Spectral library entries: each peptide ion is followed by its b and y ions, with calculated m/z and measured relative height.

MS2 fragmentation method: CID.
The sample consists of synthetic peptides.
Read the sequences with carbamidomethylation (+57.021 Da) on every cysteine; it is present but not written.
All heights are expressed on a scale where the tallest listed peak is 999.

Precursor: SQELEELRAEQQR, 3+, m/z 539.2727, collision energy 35
-----
175.119 ... 1 (y1)
216.098 ... 75 (b2)
216.122 ... 75 (y3 2+)
303.178 ... 1 (y2)
316.162 ... 1 (y5 2+)
345.140 ... 29 (b3)
394.212 ... 23 (y6 2+)
431.236 ... 7 (y3)
450.754 ... 65 (y7 2+)
458.225 ... 13 (b4)
493.251 ... 9 (b8 2+)
515.275 ... 55 (y8 2+)
560.279 ... 3 (y4)
579.797 ... 100 (y9 2+)
587.267 ... 5 (b5)
593.291 ... 3 (b10 2+)
631.316 ... 12 (y5)
636.339 ... 153 (y10 2+)
657.320 ... 1 (b11 2+)
700.860 ... 999 (y11 2+)
716.310 ... 4 (b6)
764.889 ... 1 (y12 2+)
787.417 ... 1 (y6)
829.394 ... 2 (b7)
900.501 ... 1 (y7)
985.495 ... 1 (b8)
1056.532 ... 1 (b9)
-----

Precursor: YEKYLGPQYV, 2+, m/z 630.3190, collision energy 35
-----
281.150 ... 161 (y2)
293.113 ... 232 (b2)
349.181 ... 1 (b5 2+)
409.208 ... 19 (y3)
421.208 ... 99 (b3)
426.219 ... 13 (b7 2+)
484.266 ... 5 (y8 2+)
490.248 ... 65 (b8 2+)
506.261 ... 215 (y4)
548.787 ... 52 (y9 2+)
563.282 ... 991 (y5)
571.779 ... 490 (b9 2+)
584.271 ... 142 (b4)
676.366 ... 124 (y6)
697.356 ... 999 (b5)
754.377 ... 205 (b6)
839.430 ... 211 (y7)
851.430 ... 25 (b7)
967.525 ... 567 (y8)
979.488 ... 351 (b8)
1096.567 ... 25 (y9)
1142.552 ... 25 (b9)
-----

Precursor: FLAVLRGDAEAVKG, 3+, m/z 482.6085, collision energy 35
-----
152.105 ... 1 (y3 2+)
204.134 ... 2 (y2)
252.145 ... 1 (y5 2+)
261.160 ... 88 (b2)
287.663 ... 2 (y6 2+)
303.203 ... 2 (y3)
332.197 ... 16 (b3)
345.177 ... 1 (y7 2+)
350.729 ... 4 (b6 2+)
374.240 ... 5 (y4)
379.240 ... 3 (b7 2+)
431.265 ... 15 (b4)
436.753 ... 8 (b8 2+)
451.738 ... 9 (y9 2+)
472.272 ... 2 (b9 2+)
503.282 ... 3 (y5)
508.280 ... 38 (y10 2+)
544.349 ... 2 (b5)
557.814 ... 56 (y11 2+)
572.311 ... 3 (b11 2+)
574.320 ... 5 (y6)
593.333 ... 999 (y12 2+)
621.846 ... 3 (b12 2+)
649.875 ... 24 (y13 2+)
685.893 ... 3 (b13 2+)
689.346 ... 1 (y7)
700.450 ... 1 (b6)
746.368 ... 4 (y8)
757.472 ... 1 (b7)
872.499 ... 1 (b8)
902.469 ... 1 (y9)
943.536 ... 1 (b9)
1015.553 ... 1 (y10)
1072.579 ... 1 (b10)
1143.616 ... 1 (b11)
-----

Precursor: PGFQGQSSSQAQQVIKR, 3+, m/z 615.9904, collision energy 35
-----
175.119 ... 18 (y1)
258.187 ... 5 (y4 2+)
302.150 ... 98 (b3)
303.214 ... 81 (y2)
322.216 ... 10 (y5 2+)
386.245 ... 37 (y6 2+)
416.298 ... 136 (y3)
421.764 ... 60 (y7 2+)
430.208 ... 235 (b4)
485.793 ... 48 (y8 2+)
487.230 ... 21 (b5)
515.366 ... 141 (y4)
529.309 ... 95 (y9 2+)
572.825 ... 87 (y10 2+)
615.289 ... 1 (b6)
616.341 ... 1 (y11 2+)
643.425 ... 174 (y5)
680.371 ... 84 (y12 2+)
702.321 ... 40 (b7)
708.881 ... 999 (y13 2+)
771.484 ... 168 (y6)
772.911 ... 275 (y14 2+)
789.353 ... 35 (b8)
836.426 ... 7 (b16 2+)
842.521 ... 137 (y7)
846.445 ... 417 (y15 2+)
874.956 ... 693 (y16 2+)
876.385 ... 130 (b9)
970.579 ... 31 (y8)
1004.443 ... 52 (b10)
1057.611 ... 26 (y9)
1075.480 ... 32 (b11)
1144.643 ... 8 (y10)
1203.539 ... 17 (b12)
1231.675 ... 11 (y11)
1331.597 ... 8 (b13)
1416.755 ... 2 (y13)
1430.666 ... 4 (b14)
1543.750 ... 6 (b15)
1544.814 ... 3 (y14)
-----

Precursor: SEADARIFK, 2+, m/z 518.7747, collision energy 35
-----
147.113 ... 17 (y1)
217.082 ... 373 (b2)
282.187 ... 3 (y4 2+)
288.119 ... 70 (b3)
294.181 ... 124 (y2)
315.646 ... 9 (b6 2+)
317.705 ... 275 (y5 2+)
372.188 ... 38 (b7 2+)
375.219 ... 56 (y6 2+)
403.146 ... 143 (b4)
407.265 ... 64 (y3)
410.737 ... 999 (y7 2+)
445.722 ... 44 (b8 2+)
474.183 ... 37 (b5)
475.259 ... 116 (y8 2+)
563.366 ... 78 (y4)
630.284 ... 265 (b6)
634.404 ... 538 (y5)
743.368 ... 279 (b7)
749.430 ... 275 (y6)
820.468 ... 652 (y7)
890.437 ... 445 (b8)
949.510 ... 9 (y8)
-----

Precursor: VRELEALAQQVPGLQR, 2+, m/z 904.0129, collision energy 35
-----
256.177 ... 12 (b2)
303.178 ... 22 (y2)
385.219 ... 69 (b3)
416.262 ... 28 (y3)
463.264 ... 11 (y8 2+)
473.283 ... 42 (y4)
498.303 ... 81 (b4)
505.785 ... 21 (b9 2+)
555.325 ... 12 (y10 2+)
569.814 ... 28 (b10 2+)
570.336 ... 709 (y5)
619.349 ... 41 (b11 2+)
627.346 ... 482 (b5)
655.365 ... 25 (y12 2+)
667.875 ... 28 (b12 2+)
669.404 ... 209 (y6)
696.386 ... 43 (b13 2+)
698.383 ... 100 (b6)
711.907 ... 16 (y13 2+)
776.428 ... 20 (y14 2+)
797.463 ... 193 (y7)
811.467 ... 199 (b7)
816.957 ... 93 (b15 2+)
854.479 ... 143 (y15 2+)
882.504 ... 259 (b8)
925.521 ... 207 (y8)
996.559 ... 476 (y9)
1010.563 ... 155 (b9)
1109.643 ... 282 (y10)
1138.621 ... 371 (b10)
1180.680 ... 999 (y11)
1237.690 ... 876 (b11)
1309.722 ... 167 (y12)
1334.743 ... 26 (b12)
1391.764 ... 53 (b13)
1422.806 ... 199 (y13)
1504.848 ... 91 (b14)
1551.849 ... 244 (y14)
1632.907 ... 281 (b15)
-----

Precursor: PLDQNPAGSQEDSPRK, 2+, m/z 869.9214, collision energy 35
-----
303.214 ... 8 (y2)
326.171 ... 95 (b3)
400.267 ... 88 (y3)
454.230 ... 105 (b4)
473.733 ... 1 (y8 2+)
487.299 ... 619 (y4)
502.244 ... 2 (y9 2+)
537.762 ... 5 (y10 2+)
568.273 ... 175 (b5)
586.289 ... 95 (y11 2+)
602.326 ... 98 (y5)
643.310 ... 32 (y12 2+)
665.325 ... 24 (b6)
707.339 ... 327 (y13 2+)
731.368 ... 96 (y6)
736.362 ... 44 (b7)
764.853 ... 148 (y14 2+)
793.384 ... 40 (b8)
796.869 ... 164 (b15 2+)
821.395 ... 54 (y15 2+)
859.427 ... 84 (y7)
880.416 ... 22 (b9)
946.459 ... 135 (y8)
1003.480 ... 290 (y9)
1008.474 ... 33 (b10)
1074.517 ... 91 (y10)
1137.517 ... 61 (b11)
1171.570 ... 999 (y11)
1252.544 ... 504 (b12)
1285.613 ... 202 (y12)
1339.576 ... 46 (b13)
1413.672 ... 45 (y13)
1436.629 ... 3 (b14)
1528.699 ... 26 (y14)
1592.730 ... 5 (b15)
1641.783 ... 2 (y15)
-----

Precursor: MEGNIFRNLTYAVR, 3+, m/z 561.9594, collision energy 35
-----
173.116 ... 1 (y3 2+)
175.119 ... 4 (y1)
254.648 ... 5 (y4 2+)
261.090 ... 91 (b2)
274.187 ... 11 (y2)
305.171 ... 10 (y5 2+)
318.112 ... 12 (b3)
345.224 ... 39 (y3)
361.713 ... 3 (y6 2+)
424.708 ... 19 (b7 2+)
432.155 ... 15 (b4)
481.729 ... 28 (b8 2+)
496.785 ... 54 (y8 2+)
508.288 ... 189 (y4)
538.271 ... 122 (b9 2+)
545.239 ... 46 (b5)
570.320 ... 125 (y9 2+)
588.795 ... 51 (b10 2+)
609.336 ... 219 (y5)
626.862 ... 86 (y10 2+)
670.327 ... 12 (b11 2+)
683.883 ... 55 (y11 2+)
692.307 ... 8 (b6)
705.845 ... 9 (b12 2+)
712.394 ... 999 (y12 2+)
722.420 ... 11 (y6)
755.380 ... 6 (b13 2+)
776.915 ... 216 (y13 2+)
836.462 ... 20 (y7)
848.408 ... 6 (b7)
962.451 ... 10 (b8)
992.564 ... 1 (y8)
1075.535 ... 5 (b9)
1139.632 ... 1 (y9)
1176.583 ... 2 (b10)
-----

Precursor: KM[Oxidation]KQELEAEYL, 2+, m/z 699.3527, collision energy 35
-----
276.138 ... 47 (b2)
295.165 ... 262 (y2)
331.171 ... 6 (b5 2+)
387.713 ... 32 (b6 2+)
404.233 ... 39 (b3)
424.208 ... 25 (y3)
452.234 ... 51 (b7 2+)
487.752 ... 80 (b8 2+)
495.245 ... 44 (y4)
532.291 ... 43 (b4)
552.274 ... 400 (b9 2+)
633.805 ... 999 (b10 2+)
635.305 ... 25 (y10 2+)
661.334 ... 84 (b5)
737.372 ... 32 (y6)
774.418 ... 166 (b6)
866.414 ... 13 (y7)
903.460 ... 260 (b7)
974.498 ... 157 (b8)
994.473 ... 24 (y8)
1103.540 ... 286 (b9)
1122.568 ... 46 (y9)
1266.604 ... 8 (b10)
1269.603 ... 85 (y10)
-----

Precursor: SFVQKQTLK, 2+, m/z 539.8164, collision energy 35
-----
235.108 ... 609 (b2)
260.197 ... 85 (y2)
309.203 ... 3 (y5 2+)
334.176 ... 188 (b3)
361.245 ... 185 (y3)
373.232 ... 35 (y6 2+)
410.222 ... 18 (b7 2+)
422.766 ... 999 (y7 2+)
462.235 ... 88 (b4)
466.764 ... 18 (b8 2+)
489.303 ... 411 (y4)
496.300 ... 173 (y8 2+)
590.330 ... 53 (b5)
617.398 ... 615 (y5)
718.388 ... 123 (b6)
745.457 ... 848 (y6)
819.436 ... 133 (b7)
844.525 ... 702 (y7)
932.520 ... 324 (b8)
991.594 ... 2 (y8)
-----

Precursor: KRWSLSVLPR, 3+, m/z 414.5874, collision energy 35
-----
136.589 ... 8 (y2 2+)
143.105 ... 3 (b2 2+)
175.119 ... 93 (y1)
193.132 ... 40 (y3 2+)
236.145 ... 14 (b3 2+)
242.666 ... 42 (y4 2+)
272.172 ... 579 (y2)
279.661 ... 27 (b4 2+)
285.203 ... 30 (b2)
286.182 ... 65 (y5 2+)
336.203 ... 213 (b5 2+)
342.724 ... 41 (y6 2+)
379.719 ... 110 (b6 2+)
385.256 ... 999 (y3)
386.240 ... 218 (y7 2+)
429.253 ... 142 (b7 2+)
471.283 ... 84 (b3)
479.279 ... 21 (y8 2+)
484.324 ... 559 (y4)
485.795 ... 124 (b8 2+)
534.322 ... 9 (b9 2+)
557.330 ... 115 (y9 2+)
558.315 ... 114 (b4)
571.356 ... 779 (y5)
671.399 ... 122 (b5)
684.440 ... 27 (y6)
758.431 ... 28 (b6)
771.472 ... 7 (y7)
857.499 ... 19 (b7)
957.552 ... 1 (y8)
970.583 ... 3 (b8)
-----

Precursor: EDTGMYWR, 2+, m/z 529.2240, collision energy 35
-----
175.119 ... 128 (y1)
245.077 ... 43 (b2)
328.155 ... 55 (y4 2+)
346.124 ... 16 (b3)
356.665 ... 11 (y5 2+)
361.198 ... 638 (y2)
403.146 ... 9 (b4)
407.189 ... 171 (y6 2+)
464.703 ... 13 (y7 2+)
524.262 ... 999 (y3)
534.186 ... 2 (b5)
655.302 ... 109 (y4)
697.250 ... 25 (b6)
712.324 ... 150 (y5)
813.371 ... 130 (y6)
883.329 ... 17 (b7)
928.398 ... 50 (y7)
-----